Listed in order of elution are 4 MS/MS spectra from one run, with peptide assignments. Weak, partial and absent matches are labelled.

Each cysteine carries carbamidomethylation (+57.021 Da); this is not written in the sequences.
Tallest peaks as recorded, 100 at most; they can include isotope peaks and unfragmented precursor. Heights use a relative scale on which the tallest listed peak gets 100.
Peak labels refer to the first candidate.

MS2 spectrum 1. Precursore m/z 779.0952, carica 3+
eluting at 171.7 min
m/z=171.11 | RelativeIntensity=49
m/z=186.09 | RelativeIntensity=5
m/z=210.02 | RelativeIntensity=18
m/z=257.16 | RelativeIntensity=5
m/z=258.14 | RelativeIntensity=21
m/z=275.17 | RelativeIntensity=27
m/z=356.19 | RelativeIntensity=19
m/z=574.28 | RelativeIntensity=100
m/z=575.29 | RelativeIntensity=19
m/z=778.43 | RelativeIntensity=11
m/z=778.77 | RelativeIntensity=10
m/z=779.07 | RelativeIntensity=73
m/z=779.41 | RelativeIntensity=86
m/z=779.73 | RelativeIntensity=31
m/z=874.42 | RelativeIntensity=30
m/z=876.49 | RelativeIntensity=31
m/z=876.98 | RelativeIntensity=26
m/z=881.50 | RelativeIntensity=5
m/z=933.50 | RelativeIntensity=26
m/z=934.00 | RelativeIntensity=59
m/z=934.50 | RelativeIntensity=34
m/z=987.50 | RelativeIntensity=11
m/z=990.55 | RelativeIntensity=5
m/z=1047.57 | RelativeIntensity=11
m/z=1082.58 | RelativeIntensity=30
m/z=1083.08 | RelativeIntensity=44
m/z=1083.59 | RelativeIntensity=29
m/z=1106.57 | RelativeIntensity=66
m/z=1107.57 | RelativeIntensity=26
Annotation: b2 (171.11) | int. AN (186.09) | y2-H2O (257.16) | y2-NH3 (258.14) | y2 (275.17) | b4 (356.19) | y5 (574.28) | y5+i (575.29) | y8 (874.42) | y16^2 (876.49) | b17^2 (881.50) | y17^2 (934.00) | y17^2+i (934.50) | y9 (987.50) | y18^2 (990.55) | y19^2 (1047.57) | y10-H2O (1082.58) | y20^2 (1083.08) | y20^2+i (1083.59)
Assignment: AVANIN[Deamidated]GPIRDLLLGKDPSDQK
Confidence: 85%
Alternatives: none of these (confidence 15%)
Modified residues: deamidation on N6 | Elemental formula: C101H171N29O34 | Precursor error: +4.0 ppm | Backbone bonds with an ion: 9 of 21 | Organism: Pseudomonas putida | Measured neutral mass: 2334.264 Da | Order not fixed by the main ion series: A1-V2, G7-L13, G15-D17, P18-D20, Q21-K22

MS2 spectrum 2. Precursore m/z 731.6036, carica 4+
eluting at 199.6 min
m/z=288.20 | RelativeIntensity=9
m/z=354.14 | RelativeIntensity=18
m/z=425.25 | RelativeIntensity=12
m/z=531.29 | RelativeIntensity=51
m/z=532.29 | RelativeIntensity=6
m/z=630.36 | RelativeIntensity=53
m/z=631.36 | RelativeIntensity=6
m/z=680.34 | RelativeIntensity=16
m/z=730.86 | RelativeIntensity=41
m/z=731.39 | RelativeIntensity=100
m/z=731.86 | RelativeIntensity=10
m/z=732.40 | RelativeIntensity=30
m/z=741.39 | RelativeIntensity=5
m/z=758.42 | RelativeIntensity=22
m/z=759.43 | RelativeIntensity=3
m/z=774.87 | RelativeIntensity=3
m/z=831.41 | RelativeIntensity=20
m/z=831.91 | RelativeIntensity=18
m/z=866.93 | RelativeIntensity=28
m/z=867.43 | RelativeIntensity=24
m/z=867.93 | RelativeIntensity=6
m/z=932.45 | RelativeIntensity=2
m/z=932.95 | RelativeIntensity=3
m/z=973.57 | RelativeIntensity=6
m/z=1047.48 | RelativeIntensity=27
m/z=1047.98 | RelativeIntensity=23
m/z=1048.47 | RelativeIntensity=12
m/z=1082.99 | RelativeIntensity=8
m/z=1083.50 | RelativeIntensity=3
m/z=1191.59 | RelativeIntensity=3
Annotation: y2 (288.20) | b3 (354.14) | y4 (531.29) | y5 (630.36) | y5+i (631.36) | y6-NH3 (741.39) | y6 (758.42) | b14^2 (774.87) | b15^2 (831.41) | b15^2+i (831.91) | b16^2 (866.93) | b16^2+i (867.43) | b16^2+2i (867.93) | b17^2 (932.45) | b17^2+i (932.95) | b19^2 (1047.48) | b19^2+i (1047.98) | b19^2+2i (1048.47) | b20^2 (1082.99)
Assignment: SEHPELDDAGLDRLLAMDDAQVNELR picked at isotope +1
Confidence: 90%
Alternatives: n/a
Modified residues: none | Elemental formula: C121H196N36O46S | Backbone bonds with an ion: 10 of 25 | Organism: Pseudomonas putida | Measured neutral mass: 2922.385 Da (M+1 peak) | Order not fixed by the main ion series: S1-H3, P4-L14, N23-E24, L25-R26

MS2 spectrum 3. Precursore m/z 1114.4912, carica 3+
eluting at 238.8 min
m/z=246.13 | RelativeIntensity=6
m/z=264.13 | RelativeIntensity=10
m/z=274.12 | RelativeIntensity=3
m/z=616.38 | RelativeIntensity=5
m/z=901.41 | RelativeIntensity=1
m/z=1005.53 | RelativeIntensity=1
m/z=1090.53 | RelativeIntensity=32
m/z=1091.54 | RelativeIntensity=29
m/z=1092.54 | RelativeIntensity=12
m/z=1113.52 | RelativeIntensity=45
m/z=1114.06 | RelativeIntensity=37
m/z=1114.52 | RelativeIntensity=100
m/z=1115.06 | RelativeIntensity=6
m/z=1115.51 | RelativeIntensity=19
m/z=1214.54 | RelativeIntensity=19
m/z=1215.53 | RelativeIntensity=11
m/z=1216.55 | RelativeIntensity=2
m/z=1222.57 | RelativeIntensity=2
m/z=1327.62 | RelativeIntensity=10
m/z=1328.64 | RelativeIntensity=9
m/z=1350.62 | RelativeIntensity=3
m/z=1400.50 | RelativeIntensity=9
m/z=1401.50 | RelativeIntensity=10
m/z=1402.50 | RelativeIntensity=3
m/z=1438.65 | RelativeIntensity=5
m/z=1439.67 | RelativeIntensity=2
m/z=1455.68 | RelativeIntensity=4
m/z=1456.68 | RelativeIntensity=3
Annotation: a2 (246.13) | b2 (274.12) | y7 (901.41) | y10 (1214.54) | y11 (1327.62) | y11+i (1328.64) | b11 (1400.50) | b11+i (1401.50) | b11+2i (1402.50) | y12-NH3 (1438.65) | y12 (1455.68) | y12+i (1456.68)
Assignment: CIFCGLCEEACPTTAIQLTPDFEMAEFK picked at isotope +3
Confidence: 60%
Alternatives: none of these (confidence 40%)
Measured neutral mass: 3340.452 Da (M+3 peak)

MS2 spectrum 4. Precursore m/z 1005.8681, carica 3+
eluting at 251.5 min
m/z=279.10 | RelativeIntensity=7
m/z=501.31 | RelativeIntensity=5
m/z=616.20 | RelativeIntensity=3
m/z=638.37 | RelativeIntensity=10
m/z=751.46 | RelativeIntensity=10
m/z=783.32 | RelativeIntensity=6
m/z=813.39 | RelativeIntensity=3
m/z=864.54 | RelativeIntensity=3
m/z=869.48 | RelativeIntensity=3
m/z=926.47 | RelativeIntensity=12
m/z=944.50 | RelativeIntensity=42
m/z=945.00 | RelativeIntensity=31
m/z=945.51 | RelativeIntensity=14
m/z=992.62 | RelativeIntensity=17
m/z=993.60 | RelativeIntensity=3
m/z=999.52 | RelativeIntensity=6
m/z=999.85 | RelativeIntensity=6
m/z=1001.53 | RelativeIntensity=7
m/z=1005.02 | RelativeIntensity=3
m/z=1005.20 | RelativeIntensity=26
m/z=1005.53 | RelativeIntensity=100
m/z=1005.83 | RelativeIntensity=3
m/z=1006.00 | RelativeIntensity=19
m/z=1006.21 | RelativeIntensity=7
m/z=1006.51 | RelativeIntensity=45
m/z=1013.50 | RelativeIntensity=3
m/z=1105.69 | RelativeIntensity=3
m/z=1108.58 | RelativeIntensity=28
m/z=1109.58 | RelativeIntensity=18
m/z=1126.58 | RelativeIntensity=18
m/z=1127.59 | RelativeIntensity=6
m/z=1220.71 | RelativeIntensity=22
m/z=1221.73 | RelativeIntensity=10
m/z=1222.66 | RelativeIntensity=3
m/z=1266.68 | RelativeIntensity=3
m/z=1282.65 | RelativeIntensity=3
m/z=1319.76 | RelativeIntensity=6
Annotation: y5 (501.31) | y6 (638.37) | y7 (751.46) | b8 (813.39) | y8 (864.54) | b9 (926.47) | y19^2 (944.50) | y19^2+i (945.00) | y19^2+2i (945.51) | y10 (992.62) | prec-NH3^3 (999.52) | prec-NH3^3+i (999.85) | prec^3 (1005.20) | prec^3+i (1005.53) | b10 (1013.50) | y11 (1105.69) | b11-H2O (1108.58) | b11-H2O+i (1109.58) | b11 (1126.58) | b11+i (1127.59) | y12 (1220.71) | y13 (1319.76)
Assignment: YAAAGHELLSLPGDNGQVDLGALLHALAAR picked at isotope +2
Confidence: 85%
Alternatives: none of these (confidence 15%)
Modified residues: none | Elemental formula: C133H213N39O41 | Backbone bonds with an ion: 12 of 29 | Organism: Pseudomonas putida | Measured neutral mass: 3014.582 Da (M+2 peak) | Order not fixed by the main ion series: Y1-L8, P12-Q17, G21-A22, A26-R30

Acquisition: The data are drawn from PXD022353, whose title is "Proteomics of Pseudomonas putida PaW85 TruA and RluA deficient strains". Sample origin: Pseudomonas putida KT2440. Sample details: strain: PaW85 (KT2440 isogenic); material: whole cells; genotype: truA deletion; medium: M9 glucose + casamino acids; time: mid-log phase. Proteins were cut into peptides with trypsin. Recorded on LTQ Orbitrap XL.